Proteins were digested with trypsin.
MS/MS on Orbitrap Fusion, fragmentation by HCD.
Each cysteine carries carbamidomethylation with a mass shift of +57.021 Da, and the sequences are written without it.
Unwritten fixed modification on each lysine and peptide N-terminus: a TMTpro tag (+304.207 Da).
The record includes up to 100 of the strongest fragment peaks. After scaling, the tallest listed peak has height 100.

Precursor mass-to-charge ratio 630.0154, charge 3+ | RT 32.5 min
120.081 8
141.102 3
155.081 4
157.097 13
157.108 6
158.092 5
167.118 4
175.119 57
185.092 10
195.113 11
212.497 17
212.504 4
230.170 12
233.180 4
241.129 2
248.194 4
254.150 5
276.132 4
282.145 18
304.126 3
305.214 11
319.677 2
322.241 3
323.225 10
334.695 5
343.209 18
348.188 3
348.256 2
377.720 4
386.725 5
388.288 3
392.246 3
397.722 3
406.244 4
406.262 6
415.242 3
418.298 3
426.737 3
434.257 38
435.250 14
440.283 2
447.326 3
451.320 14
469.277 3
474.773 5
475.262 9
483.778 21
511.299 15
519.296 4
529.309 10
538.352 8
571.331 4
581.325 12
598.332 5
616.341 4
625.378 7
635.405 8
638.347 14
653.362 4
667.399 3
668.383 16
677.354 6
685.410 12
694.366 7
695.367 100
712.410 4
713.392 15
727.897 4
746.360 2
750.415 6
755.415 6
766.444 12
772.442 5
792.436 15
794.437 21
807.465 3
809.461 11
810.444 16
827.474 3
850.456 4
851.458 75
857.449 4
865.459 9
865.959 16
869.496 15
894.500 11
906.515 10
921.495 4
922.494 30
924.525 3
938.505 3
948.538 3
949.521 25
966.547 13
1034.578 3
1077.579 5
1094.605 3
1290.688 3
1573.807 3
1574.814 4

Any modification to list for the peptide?
None to report.

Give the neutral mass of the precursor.
M = (m/z − 1.00728) × 3 = 1887.024 Da.

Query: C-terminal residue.
Arginine, written R.

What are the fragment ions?
mz,ion
175.119,y1+
685.410,y6+
343.209,y6++
772.442,y7+
386.725,y7++
869.496,y8+
435.250,y8++
966.547,y9+
483.778,y9++
519.296,y10++
1094.605,y11+
727.897,y15++
434.257,b1+
581.325,b2+
638.347,b3+
695.367,b4+
794.437,b5+
851.458,b6+
922.494,b7+
157.108,y1-H2O+
158.092,y1-NH3+
415.242,y3-NH3+
571.331,y5-NH3+
667.399,y6-H2O+
668.383,y6-NH3+
334.695,y6-NH3++
755.415,y7-NH3+
377.720,y7-H2O++
426.737,y8-NH3++
948.538,y9-H2O+
949.521,y9-NH3+
474.773,y9-H2O++
475.262,y9-NH3++
1077.579,y11-NH3+
1290.688,y14-NH3+
677.354,b4-H2O+
406.262,a1+
766.444,a5+
894.500,a7+
155.081,PG internal
157.097,GV internal
167.118,PP-CO internal
185.092,PS internal
195.113,PP internal
254.150,PGV internal
282.145,PPS internal
511.299,PGVTR internal
120.081,immonium F
305.214,intact tag

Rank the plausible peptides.
1. EFGGVGAPPSPGVTRR: very strong

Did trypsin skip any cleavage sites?
1, namely after R15.

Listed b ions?
b1, b2, b3, b4, b5, b6 and b7.

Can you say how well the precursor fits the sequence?
The calculated m/z is 630.0169, so the error is -2.3 ppm.